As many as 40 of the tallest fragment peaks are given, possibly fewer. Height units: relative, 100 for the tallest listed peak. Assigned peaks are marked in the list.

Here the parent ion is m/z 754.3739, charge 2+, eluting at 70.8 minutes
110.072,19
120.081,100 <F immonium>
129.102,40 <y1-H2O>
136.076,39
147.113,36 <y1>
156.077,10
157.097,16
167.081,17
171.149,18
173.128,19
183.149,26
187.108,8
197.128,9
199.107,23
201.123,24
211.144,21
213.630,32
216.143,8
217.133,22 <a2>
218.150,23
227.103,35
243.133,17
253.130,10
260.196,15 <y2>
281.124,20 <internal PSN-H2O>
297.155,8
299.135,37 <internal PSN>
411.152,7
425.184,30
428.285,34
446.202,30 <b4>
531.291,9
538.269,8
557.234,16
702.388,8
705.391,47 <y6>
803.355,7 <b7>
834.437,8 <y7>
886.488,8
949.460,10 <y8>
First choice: FPSNLDEPSNFIK
Confidence in the match: 99%
Could also be: none found
Modified residues: none
Theoretical neutral mass: 1506.7355 Da
Share of listed intensity explained: 43%
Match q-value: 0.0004
Precursor neutral mass: 1506.733 Da

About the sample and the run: The sample originates from Saccharomyces cerevisiae. Sample details: medium: YPD. Digestion: trypsin. The instrument used was Q Exactive HF.